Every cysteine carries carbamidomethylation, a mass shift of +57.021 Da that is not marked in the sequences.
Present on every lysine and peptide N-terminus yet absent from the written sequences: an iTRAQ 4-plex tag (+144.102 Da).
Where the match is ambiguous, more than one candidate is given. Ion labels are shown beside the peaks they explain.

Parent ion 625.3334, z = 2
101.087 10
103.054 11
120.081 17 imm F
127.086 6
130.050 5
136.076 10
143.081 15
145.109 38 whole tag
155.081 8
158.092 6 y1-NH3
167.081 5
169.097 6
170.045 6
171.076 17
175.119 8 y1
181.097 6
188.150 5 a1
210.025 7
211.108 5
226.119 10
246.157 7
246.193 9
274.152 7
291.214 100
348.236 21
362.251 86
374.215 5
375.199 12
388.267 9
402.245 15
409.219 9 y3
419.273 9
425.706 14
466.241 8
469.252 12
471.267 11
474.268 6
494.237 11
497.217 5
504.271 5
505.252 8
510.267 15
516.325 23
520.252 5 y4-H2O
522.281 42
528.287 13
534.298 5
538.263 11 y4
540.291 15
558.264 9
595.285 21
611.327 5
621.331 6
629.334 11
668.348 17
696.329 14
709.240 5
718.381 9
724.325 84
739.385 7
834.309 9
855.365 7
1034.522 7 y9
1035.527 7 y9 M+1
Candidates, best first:
1. APTAQVESFR (highly likely)
Modified residues: only the fixed ones
Precursor mass error: -4.9 ppm
From protein: Tenascin (TNC, P24821)
Location: 1732-1741
Species: Homo sapiens
Precursor neutral mass: 1248.652 Da
Order not shown by the fragments: P2-V6, S8-F9

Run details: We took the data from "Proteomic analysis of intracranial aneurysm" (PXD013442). Biological source: Homo sapiens. The study examines the proteomic basis of intracranial aneurysm formation, rupture and subsequent cerebral vasospasm. Pooled brain vessel tissue and serum from three patient subgroups with intracranial aneurysm and a control group without cerebrovascular disorder were compared by iTRAQ labelling, with each run holding all four groups. Conditions of this sample: material: brain vessel tissue; groups in itraq mix: control and three intracranial aneurysm subgroups (pooled). Enzymatic digestion was performed using trypsin. Peptides were fragmented with HCD and the spectra were recorded on LTQ Orbitrap.